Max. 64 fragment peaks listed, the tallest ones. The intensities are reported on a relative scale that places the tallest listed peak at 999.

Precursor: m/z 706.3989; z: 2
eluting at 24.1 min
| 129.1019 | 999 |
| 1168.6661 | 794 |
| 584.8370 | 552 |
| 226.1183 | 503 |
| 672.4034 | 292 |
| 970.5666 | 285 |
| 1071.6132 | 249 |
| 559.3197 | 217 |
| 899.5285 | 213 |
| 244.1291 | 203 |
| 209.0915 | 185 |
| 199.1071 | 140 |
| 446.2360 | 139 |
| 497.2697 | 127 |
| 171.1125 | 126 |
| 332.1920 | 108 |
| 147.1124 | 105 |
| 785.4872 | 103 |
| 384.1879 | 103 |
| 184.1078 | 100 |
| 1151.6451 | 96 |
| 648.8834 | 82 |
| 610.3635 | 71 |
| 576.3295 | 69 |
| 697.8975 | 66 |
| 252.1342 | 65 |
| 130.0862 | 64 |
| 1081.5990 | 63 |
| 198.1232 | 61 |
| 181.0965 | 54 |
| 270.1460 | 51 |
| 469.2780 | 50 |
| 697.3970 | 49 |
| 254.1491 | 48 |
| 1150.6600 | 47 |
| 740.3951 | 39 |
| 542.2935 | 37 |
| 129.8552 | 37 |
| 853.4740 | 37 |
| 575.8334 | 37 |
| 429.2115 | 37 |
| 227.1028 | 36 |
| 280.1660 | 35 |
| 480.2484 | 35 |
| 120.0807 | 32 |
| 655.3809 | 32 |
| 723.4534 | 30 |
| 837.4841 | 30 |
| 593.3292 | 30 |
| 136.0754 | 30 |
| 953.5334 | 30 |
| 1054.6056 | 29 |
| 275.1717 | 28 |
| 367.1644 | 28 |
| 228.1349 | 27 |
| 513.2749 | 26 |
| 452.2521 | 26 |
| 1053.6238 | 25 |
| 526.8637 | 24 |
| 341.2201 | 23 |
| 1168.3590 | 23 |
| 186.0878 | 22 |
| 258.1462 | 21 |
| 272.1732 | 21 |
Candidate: DKPTANIILNGQK
Certainty: 99%
Also possible: none found
Modifications: none; Error: +0.1 ppm; Cleavages seen: 12 of 12; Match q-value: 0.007; From protein: LINE-1 retrotransposable element ORF2 protein (O00370); Location: 635-647; Protein's organism: Homo sapiens; Cleavage: one end was not made by the enzyme; Stretches of unproven order: none
Fragment annotation:
ion	m/z
y1+	147.1124
y2+	275.1717
y3+	332.1920
y4+	446.2360
y5+	559.3197
y6+	672.4034
y7+	785.4872
y8+	899.5285
y9+	970.5666
y10+	1071.6132
y11+	1168.6661
y11++	584.8370
y12++	648.8834
b2+	244.1291
b7+	740.3951
b8+	853.4740
y1-H2O+	129.1019
y1-NH3+	130.0862
y2-NH3+	258.1462
y4-NH3+	429.2115
y5-NH3+	542.2935
y6-NH3+	655.3809
y9-NH3+	953.5334
y11-H2O+	1150.6600
y11-NH3+	1151.6451
y11-H2O++	575.8334
y11-NH3++	576.3295
b2-H2O+	226.1183
b2-NH3+	227.1028
prec-H2O++	697.3970
internal PT-CO	171.1125
internal PT-H2O	181.0965
internal AN	186.0878
internal PT	199.1071
internal NI	228.1349
internal PTA-H2O	252.1342
internal PTA	270.1460
internal NII	341.2201
internal PTAN	384.1879
internal PTANI	497.2697
prec-H2O++ 13C	697.8975

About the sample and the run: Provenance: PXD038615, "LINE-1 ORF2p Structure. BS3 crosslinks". The biological material was derived from Homo sapiens. The sample: material: purified full-length ORF2p protein; treatment: BS3 cross-linker. Protease for the digest: trypsin. The peptide ions were fragmented by HCD; the mass spectrometer was Orbitrap Exploris 480.